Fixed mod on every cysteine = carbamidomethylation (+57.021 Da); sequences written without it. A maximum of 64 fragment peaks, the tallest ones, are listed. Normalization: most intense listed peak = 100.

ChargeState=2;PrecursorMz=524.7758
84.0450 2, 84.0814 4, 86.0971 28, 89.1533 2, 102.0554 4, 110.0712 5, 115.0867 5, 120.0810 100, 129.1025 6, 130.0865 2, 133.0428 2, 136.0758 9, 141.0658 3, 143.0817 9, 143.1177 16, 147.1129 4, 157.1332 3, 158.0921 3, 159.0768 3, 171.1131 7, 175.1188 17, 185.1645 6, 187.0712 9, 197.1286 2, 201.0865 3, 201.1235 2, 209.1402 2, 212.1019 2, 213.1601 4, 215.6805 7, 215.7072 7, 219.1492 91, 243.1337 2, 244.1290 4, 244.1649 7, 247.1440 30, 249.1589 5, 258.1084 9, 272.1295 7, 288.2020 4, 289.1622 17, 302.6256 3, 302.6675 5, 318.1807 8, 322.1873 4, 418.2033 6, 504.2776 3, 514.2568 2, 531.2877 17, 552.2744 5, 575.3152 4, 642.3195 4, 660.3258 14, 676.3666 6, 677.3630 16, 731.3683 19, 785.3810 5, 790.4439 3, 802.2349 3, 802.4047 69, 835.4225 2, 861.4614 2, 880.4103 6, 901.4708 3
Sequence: FVAAEIENR
Assignment confidence: 99%
Other candidates: n/a
Calculated monoisotopic mass: 1047.5349 Da
Precursor error: +2.0 ppm
Intensity explained: 72%
Bond coverage: 8 of 8
Protein match: Ubiquitin protein ligase BRE1 (EmuJ_000836300, A0A068YBV6)
Precursor neutral mass: 1047.537 Da
Residues the ladder does not order: none
Fragment ions: imm E-H2O (84.0450); imm L/I (86.0971); imm E (102.0554); internal AA-CO (115.0867); imm F (120.0810); internal AA (143.0817); internal VA-CO (143.1177); y1-NH3 (158.0921); internal VA (171.1131); y1 (175.1188); internal AE (201.0865); a2 (219.1492); internal EI (243.1337); b2 (247.1440); y2 (289.1622); b3 (318.1807); y3 (418.2033); y4-NH3 (514.2568); y4 (531.2877); y5-H2O (642.3195); y5 (660.3258); y6 (731.3683); y7-NH3 (785.3810); y7 (802.4047); y8 (901.4708)

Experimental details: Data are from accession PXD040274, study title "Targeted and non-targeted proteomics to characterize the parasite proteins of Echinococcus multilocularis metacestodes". The sample was taken from Echinococcus multilocularis. Conditions of this sample: material: metacestode vesicle tissue; method: nanoLC C18, Q Exactive, data-dependent label-free. The protease here was trypsin. Spectra were acquired by HCD fragmentation.